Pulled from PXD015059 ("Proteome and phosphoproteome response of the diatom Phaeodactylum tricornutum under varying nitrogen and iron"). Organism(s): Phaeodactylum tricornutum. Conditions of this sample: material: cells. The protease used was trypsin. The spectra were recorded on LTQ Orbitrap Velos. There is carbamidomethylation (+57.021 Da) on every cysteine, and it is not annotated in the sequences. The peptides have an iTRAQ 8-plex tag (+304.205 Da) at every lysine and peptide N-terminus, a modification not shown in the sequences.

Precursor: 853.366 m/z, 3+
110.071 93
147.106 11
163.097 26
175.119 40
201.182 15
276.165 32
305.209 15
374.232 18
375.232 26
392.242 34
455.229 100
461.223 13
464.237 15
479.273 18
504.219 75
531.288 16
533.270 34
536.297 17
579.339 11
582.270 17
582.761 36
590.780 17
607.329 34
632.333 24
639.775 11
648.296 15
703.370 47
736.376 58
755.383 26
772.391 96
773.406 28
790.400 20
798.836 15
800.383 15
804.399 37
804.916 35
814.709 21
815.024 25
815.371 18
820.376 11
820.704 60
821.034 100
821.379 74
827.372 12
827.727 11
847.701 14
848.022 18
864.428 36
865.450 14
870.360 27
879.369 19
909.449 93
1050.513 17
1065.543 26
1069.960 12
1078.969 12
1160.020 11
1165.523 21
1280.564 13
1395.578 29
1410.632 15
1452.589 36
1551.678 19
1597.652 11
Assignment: SSGAEQGEDDDGVHS[+79.9663]AQEVTR
Estimated confidence: very high
Formula: C91[13C]7H157N31[15N]O46P
Explained intensity: 71%
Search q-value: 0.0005
Species: Phaeodactylum tricornutum
Observed mass: 2557.076 Da
Stretches of unproven order: G7-E8, Q17-E18
Fragment annotation:
y1 175.119
y2 276.165
y3 375.232
y5 632.333
y6 703.370
y7 870.360
y8 2+ 504.219
y10 2+ 582.270
y11 2+ 639.775
b1 392.242
b2 479.273
b3 536.297
b4 607.329
b5 736.376
b6 864.428
b8 1050.513
b9 1165.523
b10 1280.564
b11 1395.578
b12 1452.589
b13 1551.678
y7-H3PO4 772.391
y8-H3PO4 909.449
y8-H3PO4 2+ 455.229
y10-H3PO4 1065.543
y10-H3PO4 2+ 533.270
y11-H3PO4 2+ 590.780
y12-H3PO4 2+ 648.296
y13-H3PO4 1410.632
y15-H3PO4 2+ 798.836
b15-H3PO4 2+ 879.369
a4 579.339
precursor-H3PO4 3+ 820.704
precursor-NH3 3+ 847.701
imm. H 110.071
whole tag 305.209
precursor-H3PO4 3+ iso1 821.034